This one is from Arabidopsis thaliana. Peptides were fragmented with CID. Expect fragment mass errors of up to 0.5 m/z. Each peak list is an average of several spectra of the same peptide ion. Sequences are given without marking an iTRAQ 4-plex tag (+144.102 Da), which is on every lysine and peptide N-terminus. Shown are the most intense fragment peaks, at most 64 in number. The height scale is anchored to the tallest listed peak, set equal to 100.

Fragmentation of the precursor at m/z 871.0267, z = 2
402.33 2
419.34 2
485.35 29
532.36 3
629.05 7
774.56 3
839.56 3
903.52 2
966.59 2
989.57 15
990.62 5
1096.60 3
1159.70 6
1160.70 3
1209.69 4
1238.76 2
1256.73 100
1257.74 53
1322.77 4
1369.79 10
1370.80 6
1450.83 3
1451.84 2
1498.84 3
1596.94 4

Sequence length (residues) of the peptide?
Peptide length = 13 residues.

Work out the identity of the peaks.
419.34: y2
532.36: y3
774.56: y5
989.57: y7
1159.70: y9
1256.73: y10
629.05: y10²⁺
1369.79: y11
485.35: b3
839.56: b7
1096.60: b9
1209.69: b10
1322.77: b11
1450.83: b12
402.33: y2-NH3
1238.76: y10-H2O
990.62: y7+i
1160.70: y9+i
1257.74: y10+i
1370.80: y11+i
1451.84: b12+i

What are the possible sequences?
VQLPGLSQELLQK
How sure: 99%

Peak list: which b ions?
b3, b7, b9, b10, b11 and b12.

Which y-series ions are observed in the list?
y2, y3, y5, y7, y9, y10 and y11.

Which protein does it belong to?
ATP-dependent zinc metalloprotease FTSH 2, chloroplastic (FTSH2, O80860), residues 136 to 148; it is shared, with other genes numbering 1.

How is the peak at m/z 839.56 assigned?
m/z 839.56, ion b7, the first 7 residues (VQLPGLS), charge 1+.